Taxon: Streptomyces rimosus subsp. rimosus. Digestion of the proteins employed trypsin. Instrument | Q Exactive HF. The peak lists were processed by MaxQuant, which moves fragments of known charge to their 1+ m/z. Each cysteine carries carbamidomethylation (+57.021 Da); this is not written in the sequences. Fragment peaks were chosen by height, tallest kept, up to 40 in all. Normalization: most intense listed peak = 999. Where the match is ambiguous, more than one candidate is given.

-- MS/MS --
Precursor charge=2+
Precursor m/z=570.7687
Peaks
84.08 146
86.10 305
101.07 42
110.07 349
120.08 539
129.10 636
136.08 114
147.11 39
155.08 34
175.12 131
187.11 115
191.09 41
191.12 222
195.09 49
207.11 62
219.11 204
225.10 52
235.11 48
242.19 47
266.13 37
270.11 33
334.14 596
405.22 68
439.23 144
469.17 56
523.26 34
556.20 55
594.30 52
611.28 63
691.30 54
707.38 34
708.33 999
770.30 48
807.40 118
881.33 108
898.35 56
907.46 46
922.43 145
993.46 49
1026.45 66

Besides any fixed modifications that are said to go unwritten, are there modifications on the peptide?
None to report.

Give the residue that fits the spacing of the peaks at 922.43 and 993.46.
gap=71.03; residue=alanine (A); residue mass=71.04

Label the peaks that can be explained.
imm F: 120.08
imm Y: 136.08
internal PG: 155.08
y1: 175.12
a2: 191.12
b2: 219.11
internal PGD: 270.11
b3: 334.14
y3: 439.23
y5: 611.28
y6-NH3: 691.30
y6: 708.33
y7: 807.40
y8: 922.43
y9: 993.46

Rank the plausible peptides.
{"FADVPGDYTR": 0.99}

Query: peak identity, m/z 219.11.
mz=219.11; ion=b2; description=the first 2 residues (FA), charge 1+